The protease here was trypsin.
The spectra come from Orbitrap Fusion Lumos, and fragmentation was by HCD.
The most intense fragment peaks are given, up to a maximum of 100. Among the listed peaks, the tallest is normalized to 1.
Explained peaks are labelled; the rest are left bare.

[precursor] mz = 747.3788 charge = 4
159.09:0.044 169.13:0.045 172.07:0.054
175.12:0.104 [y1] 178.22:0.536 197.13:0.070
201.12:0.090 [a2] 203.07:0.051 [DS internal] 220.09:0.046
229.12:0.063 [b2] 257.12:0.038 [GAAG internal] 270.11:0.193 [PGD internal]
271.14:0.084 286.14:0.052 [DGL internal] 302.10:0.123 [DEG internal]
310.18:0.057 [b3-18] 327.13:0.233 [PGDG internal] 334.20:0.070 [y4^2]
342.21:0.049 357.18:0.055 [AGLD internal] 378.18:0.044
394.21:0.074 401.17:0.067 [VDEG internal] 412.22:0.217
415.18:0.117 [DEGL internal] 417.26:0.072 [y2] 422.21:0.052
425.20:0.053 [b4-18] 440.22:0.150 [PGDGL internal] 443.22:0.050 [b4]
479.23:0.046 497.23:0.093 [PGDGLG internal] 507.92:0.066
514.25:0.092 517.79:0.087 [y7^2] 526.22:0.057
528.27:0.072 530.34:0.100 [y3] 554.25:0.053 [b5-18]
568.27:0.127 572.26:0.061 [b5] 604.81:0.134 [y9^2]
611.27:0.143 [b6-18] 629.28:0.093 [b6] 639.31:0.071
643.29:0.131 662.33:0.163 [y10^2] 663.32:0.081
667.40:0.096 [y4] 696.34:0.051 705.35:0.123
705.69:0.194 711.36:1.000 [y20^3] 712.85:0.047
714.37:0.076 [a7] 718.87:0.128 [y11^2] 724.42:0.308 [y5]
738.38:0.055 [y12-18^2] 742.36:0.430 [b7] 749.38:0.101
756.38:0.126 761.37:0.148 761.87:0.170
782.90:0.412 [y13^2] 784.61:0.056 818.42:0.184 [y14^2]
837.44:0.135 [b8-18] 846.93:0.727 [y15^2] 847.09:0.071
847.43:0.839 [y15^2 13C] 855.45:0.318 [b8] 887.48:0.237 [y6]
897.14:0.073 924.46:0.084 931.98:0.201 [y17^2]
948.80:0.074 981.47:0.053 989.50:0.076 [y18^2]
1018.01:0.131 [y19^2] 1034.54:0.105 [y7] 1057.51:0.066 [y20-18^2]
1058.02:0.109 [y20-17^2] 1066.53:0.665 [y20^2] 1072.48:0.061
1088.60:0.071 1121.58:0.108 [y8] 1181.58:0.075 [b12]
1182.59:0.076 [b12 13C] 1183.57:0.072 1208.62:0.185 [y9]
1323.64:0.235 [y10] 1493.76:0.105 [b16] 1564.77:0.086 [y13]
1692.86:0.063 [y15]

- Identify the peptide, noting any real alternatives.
  EVVDEGLIPGDGLGAAGLDSSFYGHLK(gg)R (99%)